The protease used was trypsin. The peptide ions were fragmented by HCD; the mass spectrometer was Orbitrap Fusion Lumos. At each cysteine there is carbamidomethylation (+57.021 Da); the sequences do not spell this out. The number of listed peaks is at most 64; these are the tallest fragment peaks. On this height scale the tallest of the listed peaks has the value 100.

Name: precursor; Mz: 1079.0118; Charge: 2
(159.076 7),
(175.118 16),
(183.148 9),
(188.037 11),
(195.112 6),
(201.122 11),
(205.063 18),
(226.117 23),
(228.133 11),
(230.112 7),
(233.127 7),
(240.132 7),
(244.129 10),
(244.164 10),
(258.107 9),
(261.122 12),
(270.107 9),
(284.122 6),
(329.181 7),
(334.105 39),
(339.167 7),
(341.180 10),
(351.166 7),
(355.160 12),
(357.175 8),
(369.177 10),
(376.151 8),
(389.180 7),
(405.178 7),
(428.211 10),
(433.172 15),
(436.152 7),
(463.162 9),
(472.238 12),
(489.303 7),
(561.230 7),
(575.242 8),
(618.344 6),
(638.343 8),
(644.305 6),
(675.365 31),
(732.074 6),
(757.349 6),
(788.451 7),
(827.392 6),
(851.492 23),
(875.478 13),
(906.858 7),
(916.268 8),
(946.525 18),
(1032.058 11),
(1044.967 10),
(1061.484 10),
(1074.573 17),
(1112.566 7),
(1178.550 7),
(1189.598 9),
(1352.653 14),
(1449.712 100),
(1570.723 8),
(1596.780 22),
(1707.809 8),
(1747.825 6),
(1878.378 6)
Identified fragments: 489.303: y5, 618.344: y6, 675.365: y7, 788.451: y8, 875.478: y9, 1074.573: y11, 1189.598: y12, 1352.653: y13, 1449.712: y14, 1596.780: y15, 205.063: b2, 334.105: b3, 433.172: b4, 561.230: b5, 1707.809: y16-NH3, 270.107: b3-CH4SO, 369.177: b4-CH4SO, 644.305: b6-CH4SO, 405.178: a4, 159.076: internal-AS, 201.122: internal-SI, 228.133: internal-VQ, 230.112: internal-AGT, 233.127: internal-PY-CO, 258.107: internal-GEA, 261.122: internal-PY, 329.181: internal-ASIG, 339.167: internal-EVQ-H2O, 357.175: internal-EVQ, 376.151: internal-M[+15.9949]EV, 575.242: internal-PYDQA
Proposed peptides:
* GM[+15.9949]EVQFPYDQASIGEAGTLK | very high, 99%
Molecular formula: C94H145N23O33S; Observed mass: 2156.009 Da; Residues whose order the peaks leave open: G1-M2, Q10-A11, A16-K20